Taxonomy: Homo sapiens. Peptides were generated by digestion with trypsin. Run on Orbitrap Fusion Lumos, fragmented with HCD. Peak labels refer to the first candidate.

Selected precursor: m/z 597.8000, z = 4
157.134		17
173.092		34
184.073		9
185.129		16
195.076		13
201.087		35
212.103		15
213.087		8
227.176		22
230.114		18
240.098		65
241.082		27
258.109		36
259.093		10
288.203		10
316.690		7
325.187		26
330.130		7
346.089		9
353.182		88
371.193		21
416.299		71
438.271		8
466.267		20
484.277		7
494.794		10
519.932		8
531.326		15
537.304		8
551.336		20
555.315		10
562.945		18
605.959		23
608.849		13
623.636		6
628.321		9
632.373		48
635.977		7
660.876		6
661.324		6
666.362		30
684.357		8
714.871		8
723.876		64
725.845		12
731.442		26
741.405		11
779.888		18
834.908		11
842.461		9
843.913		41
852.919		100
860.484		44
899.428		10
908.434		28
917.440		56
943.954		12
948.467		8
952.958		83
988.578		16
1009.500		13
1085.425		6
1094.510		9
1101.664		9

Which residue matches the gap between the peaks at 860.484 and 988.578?
Difference 128.094, in line with lysine (K) (residue mass 128.095).

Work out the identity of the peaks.
- y3 +LRK, 416.299
- y4 +D, 531.326
- y5 +T, 632.373
- y5++, 316.690
- y6 +V, 731.442
- y7 +E, 860.484
- y8 +K, 988.578
- y8++, 494.794
- y9 +L, 1101.664
- y9++, 551.336
- y10++ +D, 608.849
- y11++ +D, 666.362
- y12++ +D, 723.876
- y14++ +EE, 852.919
- y15++ +E, 917.440
- y16++ +A, 952.958
- y17++ +L, 1009.500
- b2 +EQ, 258.109
- b3 +L, 371.193
- b4 +L, 484.277
- b5 +A, 555.315
- b6 +E, 684.357
- y12-H2O++, 714.871
- y13-NH3++, 779.888
- y14-H2O++, 843.913
- y15-H2O++, 908.434
- y16-H2O++, 943.954
- b2-H2O, 240.098
- b2-NH3, 241.082
- b3-H2O, 353.182
- b4-H2O, 466.267
- b5-H2O, 537.304
- a2, 230.114
- internal LA-CO, 157.134
- internal AE-CO, 173.092
- internal LA, 185.129
- internal AE, 201.087
- internal LL, 227.176
- internal EE, 259.093
- internal AEE, 330.130
- internal DDD, 346.089

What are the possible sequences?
{"EQLLAEEEDDDLKEVTDLRK": "very strong"}